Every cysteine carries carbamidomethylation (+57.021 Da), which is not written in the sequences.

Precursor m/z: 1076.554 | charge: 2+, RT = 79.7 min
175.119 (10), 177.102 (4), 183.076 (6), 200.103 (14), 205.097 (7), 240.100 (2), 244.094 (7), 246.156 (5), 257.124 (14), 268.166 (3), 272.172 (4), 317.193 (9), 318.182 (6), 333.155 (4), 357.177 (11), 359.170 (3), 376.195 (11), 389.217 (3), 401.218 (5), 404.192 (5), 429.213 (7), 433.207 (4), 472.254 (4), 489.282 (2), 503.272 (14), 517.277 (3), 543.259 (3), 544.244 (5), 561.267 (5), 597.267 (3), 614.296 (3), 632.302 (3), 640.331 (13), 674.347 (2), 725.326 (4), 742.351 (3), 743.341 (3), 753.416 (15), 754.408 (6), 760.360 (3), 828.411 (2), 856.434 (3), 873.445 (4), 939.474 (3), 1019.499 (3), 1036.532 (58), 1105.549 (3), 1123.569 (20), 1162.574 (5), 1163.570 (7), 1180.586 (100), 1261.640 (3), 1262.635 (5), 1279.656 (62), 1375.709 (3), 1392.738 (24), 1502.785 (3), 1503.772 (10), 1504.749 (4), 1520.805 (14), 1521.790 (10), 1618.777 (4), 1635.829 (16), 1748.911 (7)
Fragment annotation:
175.119 y1
246.156 y2
317.193 y3
503.272 y4
640.331 y5
753.416 y6
939.474 y8
1036.532 y9
1123.569 y10
1180.586 y11
1279.656 y12
1392.738 y13
1520.805 y14
1635.829 y15
1748.911 y16
200.103 b2
257.124 b3
404.192 b4
517.277 b5
632.302 b6
760.360 b7
873.445 b8
1019.499 y9-NH3
1105.549 y10-H2O
1162.574 y11-H2O
1261.640 y12-H2O
1262.635 y12-NH3
1375.709 y13-NH3
1502.785 y14-H2O
1503.772 y14-NH3
183.076 b2-NH3
240.100 b3-NH3
614.296 b6-H2O
742.351 b7-H2O
743.341 b7-NH3
376.195 a4
489.282 a5
177.102 int(GF-CO)
205.097 int(GF)
244.094 int(DQ)
318.182 int(GFI)
333.155 int(QGF)
357.177 int(IDQ)
433.207 int(GFID)
1163.570 y11-H2O isotope
Rank 1: AQGFIDQLVGSPGELHWAAR (99%)
Calculated mass: 2151.0861 Da; Matched intensity: 87%; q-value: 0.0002; Stretches of unproven order: A1-Q2, G13-E14

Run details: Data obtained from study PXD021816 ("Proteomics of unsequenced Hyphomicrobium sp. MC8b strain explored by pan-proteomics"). Sample organism: Hyphomicrobium sp. MC8b. Sample details: strain: MC8b; material: cells; medium: mineral minimal medium; time: exponential phase; genome: PRJEB40967. The protease here was trypsin. Acquisition was done on Q Exactive HF.